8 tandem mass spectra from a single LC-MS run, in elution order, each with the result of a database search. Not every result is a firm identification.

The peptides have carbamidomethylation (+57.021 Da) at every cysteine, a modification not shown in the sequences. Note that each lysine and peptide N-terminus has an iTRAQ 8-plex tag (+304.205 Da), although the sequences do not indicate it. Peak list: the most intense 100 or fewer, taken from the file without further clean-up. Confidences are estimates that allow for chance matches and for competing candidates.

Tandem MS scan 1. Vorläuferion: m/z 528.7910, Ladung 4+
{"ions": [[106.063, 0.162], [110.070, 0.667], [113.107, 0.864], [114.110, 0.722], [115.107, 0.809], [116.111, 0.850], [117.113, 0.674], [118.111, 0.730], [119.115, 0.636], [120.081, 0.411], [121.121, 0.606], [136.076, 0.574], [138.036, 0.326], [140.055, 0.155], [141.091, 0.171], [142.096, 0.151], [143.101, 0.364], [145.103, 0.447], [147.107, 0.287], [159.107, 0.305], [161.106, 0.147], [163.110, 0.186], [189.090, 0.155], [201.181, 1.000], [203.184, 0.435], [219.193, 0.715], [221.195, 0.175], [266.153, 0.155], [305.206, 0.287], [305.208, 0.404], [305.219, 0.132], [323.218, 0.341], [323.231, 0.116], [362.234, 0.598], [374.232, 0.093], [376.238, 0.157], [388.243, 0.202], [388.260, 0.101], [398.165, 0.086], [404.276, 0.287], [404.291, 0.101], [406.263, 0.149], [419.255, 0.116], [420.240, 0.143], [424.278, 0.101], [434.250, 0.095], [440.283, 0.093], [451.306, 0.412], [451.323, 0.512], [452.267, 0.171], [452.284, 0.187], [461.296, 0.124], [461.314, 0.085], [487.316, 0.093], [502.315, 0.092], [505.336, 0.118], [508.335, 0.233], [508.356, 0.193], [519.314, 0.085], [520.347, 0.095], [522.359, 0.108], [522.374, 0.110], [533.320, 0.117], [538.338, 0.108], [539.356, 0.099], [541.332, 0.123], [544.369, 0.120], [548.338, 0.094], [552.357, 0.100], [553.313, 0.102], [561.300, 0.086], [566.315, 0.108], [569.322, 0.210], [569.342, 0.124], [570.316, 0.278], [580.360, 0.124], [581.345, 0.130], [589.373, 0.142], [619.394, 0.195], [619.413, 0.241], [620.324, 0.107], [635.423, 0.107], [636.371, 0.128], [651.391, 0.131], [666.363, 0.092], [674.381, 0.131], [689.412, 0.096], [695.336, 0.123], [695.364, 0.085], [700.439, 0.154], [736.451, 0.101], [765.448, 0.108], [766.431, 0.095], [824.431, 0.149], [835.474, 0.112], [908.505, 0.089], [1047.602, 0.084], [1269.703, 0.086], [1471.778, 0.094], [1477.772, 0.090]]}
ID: unassigned

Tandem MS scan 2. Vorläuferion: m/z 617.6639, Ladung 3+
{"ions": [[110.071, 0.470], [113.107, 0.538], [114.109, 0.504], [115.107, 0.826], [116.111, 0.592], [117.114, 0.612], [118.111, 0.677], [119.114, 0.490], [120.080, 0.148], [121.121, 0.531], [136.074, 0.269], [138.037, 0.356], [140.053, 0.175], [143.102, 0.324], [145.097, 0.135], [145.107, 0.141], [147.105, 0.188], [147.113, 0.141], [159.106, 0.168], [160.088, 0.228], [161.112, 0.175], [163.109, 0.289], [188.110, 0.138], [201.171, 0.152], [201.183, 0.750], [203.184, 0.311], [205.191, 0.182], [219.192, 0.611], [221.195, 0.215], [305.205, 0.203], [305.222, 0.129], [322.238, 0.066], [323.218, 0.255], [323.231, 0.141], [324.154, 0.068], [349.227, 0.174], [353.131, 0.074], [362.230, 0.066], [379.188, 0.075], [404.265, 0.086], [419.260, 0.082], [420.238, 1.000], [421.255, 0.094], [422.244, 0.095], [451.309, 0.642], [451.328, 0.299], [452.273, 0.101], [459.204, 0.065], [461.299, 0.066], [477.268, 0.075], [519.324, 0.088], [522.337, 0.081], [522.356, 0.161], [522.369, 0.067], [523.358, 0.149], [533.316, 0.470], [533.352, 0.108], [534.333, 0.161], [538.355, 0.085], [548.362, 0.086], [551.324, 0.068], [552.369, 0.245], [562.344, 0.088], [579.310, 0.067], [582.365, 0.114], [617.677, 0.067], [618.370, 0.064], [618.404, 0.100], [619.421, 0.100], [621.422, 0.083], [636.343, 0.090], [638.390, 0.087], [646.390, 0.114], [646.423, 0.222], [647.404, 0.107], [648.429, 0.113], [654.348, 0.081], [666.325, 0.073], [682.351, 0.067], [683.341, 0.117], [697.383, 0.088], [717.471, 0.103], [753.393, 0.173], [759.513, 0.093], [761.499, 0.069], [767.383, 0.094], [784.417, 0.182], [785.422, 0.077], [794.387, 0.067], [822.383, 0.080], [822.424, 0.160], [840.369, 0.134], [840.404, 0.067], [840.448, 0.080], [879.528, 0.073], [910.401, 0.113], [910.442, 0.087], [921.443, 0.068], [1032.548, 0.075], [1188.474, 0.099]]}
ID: none found

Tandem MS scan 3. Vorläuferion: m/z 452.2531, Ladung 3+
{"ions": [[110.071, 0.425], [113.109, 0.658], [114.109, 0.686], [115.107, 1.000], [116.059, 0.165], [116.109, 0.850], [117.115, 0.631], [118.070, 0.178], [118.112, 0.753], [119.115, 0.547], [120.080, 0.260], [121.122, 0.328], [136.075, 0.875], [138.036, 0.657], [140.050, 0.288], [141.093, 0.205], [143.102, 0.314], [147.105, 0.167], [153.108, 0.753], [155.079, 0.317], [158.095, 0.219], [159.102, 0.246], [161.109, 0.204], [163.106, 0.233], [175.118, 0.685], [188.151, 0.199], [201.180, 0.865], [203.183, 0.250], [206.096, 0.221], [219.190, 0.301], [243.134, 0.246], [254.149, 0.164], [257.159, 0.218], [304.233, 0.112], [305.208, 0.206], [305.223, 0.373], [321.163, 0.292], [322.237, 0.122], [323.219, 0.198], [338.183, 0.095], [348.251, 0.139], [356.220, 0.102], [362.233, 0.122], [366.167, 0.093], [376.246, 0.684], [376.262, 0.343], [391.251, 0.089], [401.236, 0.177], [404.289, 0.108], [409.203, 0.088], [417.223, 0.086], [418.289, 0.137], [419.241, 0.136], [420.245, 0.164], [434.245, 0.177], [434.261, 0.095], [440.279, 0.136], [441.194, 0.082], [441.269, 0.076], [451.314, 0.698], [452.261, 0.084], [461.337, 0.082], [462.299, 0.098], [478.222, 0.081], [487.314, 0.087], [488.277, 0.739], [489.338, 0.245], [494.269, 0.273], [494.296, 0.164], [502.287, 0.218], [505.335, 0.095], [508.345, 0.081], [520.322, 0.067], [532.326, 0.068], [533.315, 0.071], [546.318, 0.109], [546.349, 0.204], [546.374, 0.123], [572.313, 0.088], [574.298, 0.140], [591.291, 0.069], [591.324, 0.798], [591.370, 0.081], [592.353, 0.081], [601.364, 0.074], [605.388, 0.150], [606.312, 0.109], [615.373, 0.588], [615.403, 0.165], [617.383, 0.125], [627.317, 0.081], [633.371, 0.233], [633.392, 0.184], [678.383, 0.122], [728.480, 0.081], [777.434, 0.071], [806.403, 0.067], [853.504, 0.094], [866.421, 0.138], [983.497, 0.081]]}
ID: ALGSMPGVYR
How sure: 95%
Precursor mass error: -0.5 ppm
Explained intensity: 44%
Annotated peaks: reporter 113.109 | reporter 114.109 | reporter 115.107 | reporter 116.109 | reporter 117.115 | reporter 118.112 | reporter 119.115 | reporter 121.122 | Y immonium 136.075 | y1-NH3 158.095 | y1 175.118 | internal-PGV 254.149 | y2 338.183 | a1 348.251 | b1 376.246 | y3-H2O 419.241 | a2 461.337 | b2 489.338 | y4 494.269 | b3 546.349 | y5-NH3 574.298 | y5 591.324 | a4 605.388 | b4-H2O 615.373 | b4 633.392 | y8 866.421

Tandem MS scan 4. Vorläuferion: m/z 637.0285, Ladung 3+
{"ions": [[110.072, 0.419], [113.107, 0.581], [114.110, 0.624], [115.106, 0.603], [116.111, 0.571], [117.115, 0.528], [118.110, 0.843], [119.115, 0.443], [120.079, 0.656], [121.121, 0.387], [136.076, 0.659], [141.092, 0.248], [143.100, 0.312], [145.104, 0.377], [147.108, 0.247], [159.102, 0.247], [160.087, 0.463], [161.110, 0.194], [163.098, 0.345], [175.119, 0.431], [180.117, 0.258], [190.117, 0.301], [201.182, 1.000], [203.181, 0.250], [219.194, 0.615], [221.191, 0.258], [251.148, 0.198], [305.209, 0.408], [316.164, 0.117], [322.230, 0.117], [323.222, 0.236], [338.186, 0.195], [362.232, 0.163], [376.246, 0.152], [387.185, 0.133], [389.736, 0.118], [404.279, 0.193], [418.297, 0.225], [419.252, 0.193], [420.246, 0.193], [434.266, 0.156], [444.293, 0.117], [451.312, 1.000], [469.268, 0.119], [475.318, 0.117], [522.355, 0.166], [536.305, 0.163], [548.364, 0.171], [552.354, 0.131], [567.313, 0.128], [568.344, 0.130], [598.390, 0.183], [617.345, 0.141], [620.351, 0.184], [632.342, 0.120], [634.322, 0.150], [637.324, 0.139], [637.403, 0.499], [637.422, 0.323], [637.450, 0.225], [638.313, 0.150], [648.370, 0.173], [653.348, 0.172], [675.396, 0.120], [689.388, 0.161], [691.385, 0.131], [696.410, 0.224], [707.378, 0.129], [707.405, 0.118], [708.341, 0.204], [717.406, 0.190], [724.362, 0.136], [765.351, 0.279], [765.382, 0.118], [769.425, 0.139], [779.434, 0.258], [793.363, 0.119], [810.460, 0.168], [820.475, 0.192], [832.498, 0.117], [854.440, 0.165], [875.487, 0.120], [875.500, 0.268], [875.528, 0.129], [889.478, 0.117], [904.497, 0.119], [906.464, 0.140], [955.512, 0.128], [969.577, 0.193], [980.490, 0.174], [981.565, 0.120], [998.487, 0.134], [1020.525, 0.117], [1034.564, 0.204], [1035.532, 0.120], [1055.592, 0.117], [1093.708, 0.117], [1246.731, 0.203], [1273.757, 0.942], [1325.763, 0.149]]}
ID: ISDSLVDPPETK
How sure: 70%
Annotated peaks: reporter 113.107 | reporter 114.110 | reporter 115.106 | reporter 116.111 | reporter 117.115 | reporter 118.110 | reporter 119.115 | reporter 121.121 | cleaved tag 305.209 | y4^2 389.736 | b1 418.297 | y1 451.312 | y7-H2O^2 536.305 | y2 552.354 | b3 620.351 | b4-H2O 689.388 | b4 707.378 | b5 820.475 | y5 875.500 | b7 1034.564

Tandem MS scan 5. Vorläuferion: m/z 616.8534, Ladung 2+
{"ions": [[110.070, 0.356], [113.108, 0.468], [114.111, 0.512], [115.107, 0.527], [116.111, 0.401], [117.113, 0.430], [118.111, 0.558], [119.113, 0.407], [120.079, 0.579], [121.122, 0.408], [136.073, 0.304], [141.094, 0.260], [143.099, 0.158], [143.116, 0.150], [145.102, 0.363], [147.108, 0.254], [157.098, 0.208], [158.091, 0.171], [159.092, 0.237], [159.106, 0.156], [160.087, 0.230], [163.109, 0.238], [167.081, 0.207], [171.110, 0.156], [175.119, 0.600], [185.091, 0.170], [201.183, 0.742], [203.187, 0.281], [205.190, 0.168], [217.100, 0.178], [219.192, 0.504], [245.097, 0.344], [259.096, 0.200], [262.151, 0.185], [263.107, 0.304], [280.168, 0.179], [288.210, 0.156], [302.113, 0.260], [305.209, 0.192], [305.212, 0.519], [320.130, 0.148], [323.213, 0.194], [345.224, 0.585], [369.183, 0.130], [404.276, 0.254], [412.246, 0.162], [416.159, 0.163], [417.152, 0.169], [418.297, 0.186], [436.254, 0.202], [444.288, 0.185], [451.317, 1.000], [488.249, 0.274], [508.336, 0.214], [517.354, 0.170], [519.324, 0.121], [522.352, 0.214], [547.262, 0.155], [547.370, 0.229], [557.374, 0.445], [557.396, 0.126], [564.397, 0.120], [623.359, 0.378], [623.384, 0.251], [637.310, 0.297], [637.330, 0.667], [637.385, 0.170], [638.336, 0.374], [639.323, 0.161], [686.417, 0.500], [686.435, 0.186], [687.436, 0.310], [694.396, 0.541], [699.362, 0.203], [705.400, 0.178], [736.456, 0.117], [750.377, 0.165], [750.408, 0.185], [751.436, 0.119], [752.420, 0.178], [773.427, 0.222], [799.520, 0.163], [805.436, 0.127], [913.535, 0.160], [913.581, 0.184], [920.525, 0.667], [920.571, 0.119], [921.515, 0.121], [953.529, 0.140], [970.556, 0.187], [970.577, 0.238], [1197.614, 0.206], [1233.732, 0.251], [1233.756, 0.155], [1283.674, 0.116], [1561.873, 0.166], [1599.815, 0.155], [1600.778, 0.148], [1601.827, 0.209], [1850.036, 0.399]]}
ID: unknown

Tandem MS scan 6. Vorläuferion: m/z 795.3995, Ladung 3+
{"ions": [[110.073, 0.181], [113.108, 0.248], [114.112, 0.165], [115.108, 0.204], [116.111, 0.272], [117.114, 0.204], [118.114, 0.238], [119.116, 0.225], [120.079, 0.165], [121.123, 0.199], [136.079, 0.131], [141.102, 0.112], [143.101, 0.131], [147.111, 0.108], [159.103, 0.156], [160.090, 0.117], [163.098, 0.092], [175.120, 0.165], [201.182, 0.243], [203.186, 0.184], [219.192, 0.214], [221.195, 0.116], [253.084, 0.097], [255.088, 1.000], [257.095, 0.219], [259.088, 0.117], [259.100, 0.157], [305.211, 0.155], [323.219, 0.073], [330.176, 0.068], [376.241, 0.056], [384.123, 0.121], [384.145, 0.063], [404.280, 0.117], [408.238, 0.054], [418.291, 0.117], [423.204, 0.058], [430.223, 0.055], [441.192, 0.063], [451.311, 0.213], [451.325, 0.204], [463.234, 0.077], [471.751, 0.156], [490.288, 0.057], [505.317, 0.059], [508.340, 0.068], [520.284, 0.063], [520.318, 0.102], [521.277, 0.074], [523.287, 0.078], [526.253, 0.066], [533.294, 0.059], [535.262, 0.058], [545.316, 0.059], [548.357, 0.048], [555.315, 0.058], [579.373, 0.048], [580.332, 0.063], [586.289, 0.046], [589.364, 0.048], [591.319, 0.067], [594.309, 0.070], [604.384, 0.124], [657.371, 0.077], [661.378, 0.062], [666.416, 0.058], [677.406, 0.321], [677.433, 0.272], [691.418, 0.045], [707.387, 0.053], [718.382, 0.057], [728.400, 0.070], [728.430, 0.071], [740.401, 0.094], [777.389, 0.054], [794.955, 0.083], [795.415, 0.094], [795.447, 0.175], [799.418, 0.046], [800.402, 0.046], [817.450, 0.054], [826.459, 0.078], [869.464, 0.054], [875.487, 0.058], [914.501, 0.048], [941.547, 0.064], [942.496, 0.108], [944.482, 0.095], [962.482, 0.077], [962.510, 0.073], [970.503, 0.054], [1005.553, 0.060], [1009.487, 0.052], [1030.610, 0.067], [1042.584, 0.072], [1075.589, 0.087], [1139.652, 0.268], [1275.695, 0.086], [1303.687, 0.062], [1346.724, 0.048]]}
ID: no confident match

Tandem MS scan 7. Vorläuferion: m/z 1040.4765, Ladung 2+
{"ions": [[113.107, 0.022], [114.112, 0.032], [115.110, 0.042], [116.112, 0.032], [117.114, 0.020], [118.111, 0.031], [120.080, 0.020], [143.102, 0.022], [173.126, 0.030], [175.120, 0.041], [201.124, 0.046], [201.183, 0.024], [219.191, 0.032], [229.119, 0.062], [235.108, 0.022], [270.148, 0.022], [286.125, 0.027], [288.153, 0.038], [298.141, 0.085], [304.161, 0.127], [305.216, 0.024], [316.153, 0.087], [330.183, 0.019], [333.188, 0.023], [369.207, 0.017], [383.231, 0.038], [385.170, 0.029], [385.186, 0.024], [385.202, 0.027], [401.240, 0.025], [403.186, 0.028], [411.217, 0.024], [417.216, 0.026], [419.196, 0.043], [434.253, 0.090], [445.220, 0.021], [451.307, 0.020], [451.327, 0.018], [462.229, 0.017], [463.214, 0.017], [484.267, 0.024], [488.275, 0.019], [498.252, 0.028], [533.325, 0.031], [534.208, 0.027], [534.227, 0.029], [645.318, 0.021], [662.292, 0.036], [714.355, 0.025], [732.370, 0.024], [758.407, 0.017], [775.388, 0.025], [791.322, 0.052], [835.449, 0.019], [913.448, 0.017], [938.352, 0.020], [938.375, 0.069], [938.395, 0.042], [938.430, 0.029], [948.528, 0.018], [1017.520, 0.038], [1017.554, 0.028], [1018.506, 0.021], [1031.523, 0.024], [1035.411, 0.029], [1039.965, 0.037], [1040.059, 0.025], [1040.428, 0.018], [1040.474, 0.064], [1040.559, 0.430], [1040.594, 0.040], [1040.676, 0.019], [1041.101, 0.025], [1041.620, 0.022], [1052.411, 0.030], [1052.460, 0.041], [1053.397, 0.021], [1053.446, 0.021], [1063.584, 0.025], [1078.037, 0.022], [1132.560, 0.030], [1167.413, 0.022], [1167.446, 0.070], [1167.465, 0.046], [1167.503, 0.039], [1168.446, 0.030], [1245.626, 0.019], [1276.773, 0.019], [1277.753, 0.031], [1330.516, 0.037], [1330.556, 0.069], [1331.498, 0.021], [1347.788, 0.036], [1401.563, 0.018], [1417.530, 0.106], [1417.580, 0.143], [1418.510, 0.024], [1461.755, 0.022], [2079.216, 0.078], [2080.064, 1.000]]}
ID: no reliable match

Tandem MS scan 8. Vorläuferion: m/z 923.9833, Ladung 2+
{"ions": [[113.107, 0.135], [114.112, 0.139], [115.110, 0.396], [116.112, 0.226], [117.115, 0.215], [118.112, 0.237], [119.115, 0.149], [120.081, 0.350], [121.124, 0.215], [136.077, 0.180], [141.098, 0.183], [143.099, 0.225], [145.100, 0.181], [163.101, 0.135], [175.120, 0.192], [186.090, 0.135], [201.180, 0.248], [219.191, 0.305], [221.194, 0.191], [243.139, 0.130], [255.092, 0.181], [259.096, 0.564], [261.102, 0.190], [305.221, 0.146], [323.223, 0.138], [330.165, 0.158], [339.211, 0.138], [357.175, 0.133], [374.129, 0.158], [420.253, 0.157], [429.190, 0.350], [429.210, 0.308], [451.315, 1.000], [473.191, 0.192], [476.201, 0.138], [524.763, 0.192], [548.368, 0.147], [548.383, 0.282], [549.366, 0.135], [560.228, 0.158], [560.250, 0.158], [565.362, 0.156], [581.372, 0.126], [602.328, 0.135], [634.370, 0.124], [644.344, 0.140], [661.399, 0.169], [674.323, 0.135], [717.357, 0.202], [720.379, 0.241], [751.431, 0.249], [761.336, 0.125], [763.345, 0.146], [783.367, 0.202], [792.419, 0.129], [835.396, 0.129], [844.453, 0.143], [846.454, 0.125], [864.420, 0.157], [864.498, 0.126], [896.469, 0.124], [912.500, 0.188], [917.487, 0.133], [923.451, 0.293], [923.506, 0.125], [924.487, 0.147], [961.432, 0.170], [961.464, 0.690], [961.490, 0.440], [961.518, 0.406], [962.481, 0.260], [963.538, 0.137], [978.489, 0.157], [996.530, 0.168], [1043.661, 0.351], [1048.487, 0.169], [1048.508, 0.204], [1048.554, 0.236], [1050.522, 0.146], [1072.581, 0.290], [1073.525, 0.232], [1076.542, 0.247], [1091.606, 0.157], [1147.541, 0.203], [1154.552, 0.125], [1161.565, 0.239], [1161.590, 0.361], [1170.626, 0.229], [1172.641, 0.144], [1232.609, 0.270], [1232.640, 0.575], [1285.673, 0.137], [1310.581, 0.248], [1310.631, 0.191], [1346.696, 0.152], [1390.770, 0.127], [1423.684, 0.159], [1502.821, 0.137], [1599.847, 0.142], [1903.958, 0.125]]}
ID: no confident match

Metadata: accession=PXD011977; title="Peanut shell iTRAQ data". Derived from Arachis hypogaea. Sample details: run type: fraction series; material: shell; extract: high-pH reversed-phase peptide fraction; itraq channels: mixed treatment conditions. Protein digestion was performed with trypsin. The experiment used TripleTOF 5600 as its mass spectrometer.